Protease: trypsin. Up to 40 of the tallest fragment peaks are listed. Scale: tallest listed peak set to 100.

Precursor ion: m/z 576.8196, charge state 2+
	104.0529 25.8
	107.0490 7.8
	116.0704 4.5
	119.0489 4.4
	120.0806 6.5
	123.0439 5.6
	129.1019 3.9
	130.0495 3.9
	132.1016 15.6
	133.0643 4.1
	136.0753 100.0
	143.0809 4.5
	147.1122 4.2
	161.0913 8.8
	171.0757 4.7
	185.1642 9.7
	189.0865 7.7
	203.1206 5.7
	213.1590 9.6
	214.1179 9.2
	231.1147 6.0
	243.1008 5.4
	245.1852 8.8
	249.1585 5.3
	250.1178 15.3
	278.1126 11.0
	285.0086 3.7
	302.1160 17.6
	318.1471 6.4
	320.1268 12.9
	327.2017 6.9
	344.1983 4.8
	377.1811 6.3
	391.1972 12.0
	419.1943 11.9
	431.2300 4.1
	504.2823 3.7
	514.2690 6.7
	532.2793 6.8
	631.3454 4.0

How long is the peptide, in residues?
A total of 10 residues.

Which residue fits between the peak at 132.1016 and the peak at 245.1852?
Between the peaks lies a gap of 113.0836, matching leucine or isoleucine (L/I), for which the residue mass is 113.0841.

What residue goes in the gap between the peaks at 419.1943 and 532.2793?
The observed gap, 113.0850, agrees with the residue mass of leucine or isoleucine (L/I), 113.0841.

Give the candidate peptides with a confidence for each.
TSMVLVNYLL (confidence 0.99)

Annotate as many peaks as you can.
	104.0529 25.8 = immonium M
	107.0490 7.8 = ?
	116.0704 4.5 = ?
	119.0489 4.4 = ?
	120.0806 6.5 = ?
	123.0439 5.6 = ?
	129.1019 3.9 = ?
	130.0495 3.9 = ?
	132.1016 15.6 = y1+
	133.0643 4.1 = ?
	136.0753 100.0 = immonium Y
	143.0809 4.5 = ?
	147.1122 4.2 = ?
	161.0913 8.8 = a2+
	171.0757 4.7 = b2-H2O+
	185.1642 9.7 = int. VL-CO
	189.0865 7.7 = b2+
	203.1206 5.7 = int. MV-CO
	213.1590 9.6 = int. VL
	214.1179 9.2 = int. VN
	231.1147 6.0 = int. MV
	243.1008 5.4 = ?
	245.1852 8.8 = y2+
	249.1585 5.3 = ?
	250.1178 15.3 = int. NY-CO
	278.1126 11.0 = int. NY
	285.0086 3.7 = ?
	302.1160 17.6 = b3-H2O+
	318.1471 6.4 = int. SMV
	320.1268 12.9 = b3+
	327.2017 6.9 = int. LVN
	344.1983 4.8 = int. MVL
	377.1811 6.3 = int. VNY
	391.1972 12.0 = a4+
	419.1943 11.9 = b4+
	431.2300 4.1 = int. SMVL
	504.2823 3.7 = y4-H2O+
	514.2690 6.7 = b5-H2O+
	532.2793 6.8 = b5+
	631.3454 4.0 = b6+

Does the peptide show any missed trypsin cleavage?
Missed cleavages: none.